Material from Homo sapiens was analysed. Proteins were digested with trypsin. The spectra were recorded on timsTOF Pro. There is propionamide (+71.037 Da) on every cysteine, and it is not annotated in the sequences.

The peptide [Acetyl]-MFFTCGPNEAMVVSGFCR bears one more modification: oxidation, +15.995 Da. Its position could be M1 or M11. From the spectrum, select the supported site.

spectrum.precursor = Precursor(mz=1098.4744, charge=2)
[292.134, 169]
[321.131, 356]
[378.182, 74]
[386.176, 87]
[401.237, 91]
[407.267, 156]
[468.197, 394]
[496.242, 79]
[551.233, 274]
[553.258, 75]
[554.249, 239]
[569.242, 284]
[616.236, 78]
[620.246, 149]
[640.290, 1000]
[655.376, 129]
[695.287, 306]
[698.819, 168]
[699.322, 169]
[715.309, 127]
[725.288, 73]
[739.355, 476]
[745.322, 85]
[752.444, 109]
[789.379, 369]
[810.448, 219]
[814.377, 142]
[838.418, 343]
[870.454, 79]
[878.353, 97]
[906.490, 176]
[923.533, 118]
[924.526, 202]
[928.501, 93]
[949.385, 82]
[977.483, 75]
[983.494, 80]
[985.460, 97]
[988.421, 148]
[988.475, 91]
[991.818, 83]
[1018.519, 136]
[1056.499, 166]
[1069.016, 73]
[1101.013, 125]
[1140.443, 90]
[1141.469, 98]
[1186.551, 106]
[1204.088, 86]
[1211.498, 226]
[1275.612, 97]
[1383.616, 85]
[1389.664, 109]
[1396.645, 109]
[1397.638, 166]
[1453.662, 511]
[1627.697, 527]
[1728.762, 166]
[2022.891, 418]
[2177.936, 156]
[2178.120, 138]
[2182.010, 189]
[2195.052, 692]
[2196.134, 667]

The location is M11: [Acetyl]-MFFTCGPNEAM[Oxidation]VVSGFCR. Checked against y13 at 1453.662, y14 at 1627.697 and y17 at 2022.891: M11 fits, no fit for M1.

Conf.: very high, 99%
Identified fragments: [(496.242, "y3"), (553.258, "y4"), (640.290, "y5"), (739.355, "y6"), (838.418, "y7"), (985.460, "y8"), (1056.499, "y9"), (1396.645, "y12"), (698.819, "y12++"), (1453.662, "y13"), (1627.697, "y14"), (1728.762, "y15"), (2022.891, "y17"), (321.131, "b2"), (468.197, "b3"), (569.242, "b4"), (1140.443, "b9"), (1211.498, "b10"), (1389.664, "y13-CH4SO"), (551.233, "b4-H2O"), (725.288, "b5-H2O"), (699.322, "y12++ 13C"), (1397.638, "y12 13C")]